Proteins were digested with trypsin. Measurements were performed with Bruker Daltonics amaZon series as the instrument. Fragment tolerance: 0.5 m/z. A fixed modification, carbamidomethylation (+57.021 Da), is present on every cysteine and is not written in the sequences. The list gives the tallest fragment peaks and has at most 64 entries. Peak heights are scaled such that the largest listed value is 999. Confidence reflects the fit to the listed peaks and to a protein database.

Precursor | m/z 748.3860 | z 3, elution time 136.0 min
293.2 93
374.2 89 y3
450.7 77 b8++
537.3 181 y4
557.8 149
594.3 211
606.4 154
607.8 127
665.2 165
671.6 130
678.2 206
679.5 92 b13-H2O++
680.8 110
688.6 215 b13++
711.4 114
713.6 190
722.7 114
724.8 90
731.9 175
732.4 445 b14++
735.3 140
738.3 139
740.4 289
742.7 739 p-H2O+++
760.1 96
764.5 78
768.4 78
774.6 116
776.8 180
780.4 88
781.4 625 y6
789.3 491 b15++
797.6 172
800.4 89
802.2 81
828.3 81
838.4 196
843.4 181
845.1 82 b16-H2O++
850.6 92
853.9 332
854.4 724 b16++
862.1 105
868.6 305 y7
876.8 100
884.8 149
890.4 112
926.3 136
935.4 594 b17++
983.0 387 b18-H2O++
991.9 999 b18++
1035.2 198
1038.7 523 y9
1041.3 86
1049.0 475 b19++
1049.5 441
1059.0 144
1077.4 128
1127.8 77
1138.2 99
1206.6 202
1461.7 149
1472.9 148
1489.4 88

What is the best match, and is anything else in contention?
KTDELELAASFGLSDEYLNK 99%

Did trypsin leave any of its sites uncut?
Yes, 1; the enzyme did not cut after K1.

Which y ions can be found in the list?
y3, y4, y6, y7 and y9.